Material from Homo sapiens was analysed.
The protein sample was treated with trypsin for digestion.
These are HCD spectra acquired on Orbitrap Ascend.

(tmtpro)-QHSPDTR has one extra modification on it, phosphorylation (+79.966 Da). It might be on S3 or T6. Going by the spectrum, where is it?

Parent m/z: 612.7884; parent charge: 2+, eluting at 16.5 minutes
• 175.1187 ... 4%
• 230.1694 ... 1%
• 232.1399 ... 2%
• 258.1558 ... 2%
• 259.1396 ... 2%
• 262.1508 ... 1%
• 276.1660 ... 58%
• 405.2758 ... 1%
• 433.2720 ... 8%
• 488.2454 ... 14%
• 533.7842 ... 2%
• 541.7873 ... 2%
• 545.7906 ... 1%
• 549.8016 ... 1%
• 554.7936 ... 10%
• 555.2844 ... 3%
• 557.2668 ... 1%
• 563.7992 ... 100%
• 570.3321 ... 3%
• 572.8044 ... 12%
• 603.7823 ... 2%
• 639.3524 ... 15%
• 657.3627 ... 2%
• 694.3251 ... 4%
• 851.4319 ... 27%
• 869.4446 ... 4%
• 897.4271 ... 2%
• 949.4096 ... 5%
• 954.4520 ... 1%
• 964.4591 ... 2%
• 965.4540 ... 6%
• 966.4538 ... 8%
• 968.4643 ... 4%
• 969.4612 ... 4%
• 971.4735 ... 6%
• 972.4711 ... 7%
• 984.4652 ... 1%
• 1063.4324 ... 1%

The observation of y2 at 276.1660, y4 at 488.2454 and b5 at 949.4096 is consistent with S3 and inconsistent with T6. S3 is the modified position, so the peptide reads (tmtpro)-QHS(ph)PDTR.

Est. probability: 0.99
Labelled peaks: p-H3PO4++ (563.7992), y2 (276.1660), b5-H3PO4 (851.4319), b3-H3PO4 (639.3524), y4 (488.2454), b1 (433.2720), b5 (949.4096), y6-H3PO4 (694.3251), y1 (175.1187), b2 (570.3321), y2-NH3 (259.1396), p-H2O++ (603.7823), y2-H2O (258.1558), y5-H3PO4 (557.2668), a1 (405.2758)